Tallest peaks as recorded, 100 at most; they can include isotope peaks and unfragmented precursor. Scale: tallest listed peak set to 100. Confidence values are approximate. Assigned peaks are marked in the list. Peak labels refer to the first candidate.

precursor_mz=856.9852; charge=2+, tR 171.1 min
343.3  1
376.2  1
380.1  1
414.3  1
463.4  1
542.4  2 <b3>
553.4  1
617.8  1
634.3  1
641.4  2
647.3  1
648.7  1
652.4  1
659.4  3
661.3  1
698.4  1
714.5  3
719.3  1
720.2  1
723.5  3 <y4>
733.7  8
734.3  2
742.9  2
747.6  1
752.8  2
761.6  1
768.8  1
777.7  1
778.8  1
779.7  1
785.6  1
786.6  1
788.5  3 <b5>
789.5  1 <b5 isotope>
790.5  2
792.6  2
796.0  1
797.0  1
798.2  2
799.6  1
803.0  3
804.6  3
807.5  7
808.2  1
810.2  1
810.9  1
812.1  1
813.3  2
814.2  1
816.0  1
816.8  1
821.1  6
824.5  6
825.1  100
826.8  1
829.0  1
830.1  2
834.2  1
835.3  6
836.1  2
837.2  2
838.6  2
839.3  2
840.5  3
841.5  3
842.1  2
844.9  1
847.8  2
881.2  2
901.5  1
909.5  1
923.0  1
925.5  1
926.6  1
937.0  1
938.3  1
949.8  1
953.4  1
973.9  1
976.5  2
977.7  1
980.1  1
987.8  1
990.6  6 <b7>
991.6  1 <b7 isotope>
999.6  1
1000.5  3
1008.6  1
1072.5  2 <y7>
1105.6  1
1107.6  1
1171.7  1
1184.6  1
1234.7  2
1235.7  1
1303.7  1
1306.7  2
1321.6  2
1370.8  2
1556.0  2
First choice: [TMT6plex]-LAQVFSDM[Oxidation]ISK[TMT6plex]
Posterior probability: 90%
Mass error: -1.5 ppm | Intensity explained: 7% | Backbone bonds with an ion: 4 of 10 | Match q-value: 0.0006 | Protein match: Transferrin receptor protein 1 (Tfrc, Q62351) | Residues: 432-442 | Taxon: Mus musculus

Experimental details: In terms of species, the sample is from Mus musculus. Peptides were produced with trypsin as the protease. Instrument = Orbitrap Fusion Lumos; fragmentation = CID. Fragments were measured at unit resolution, so match them within 0.5 m/z.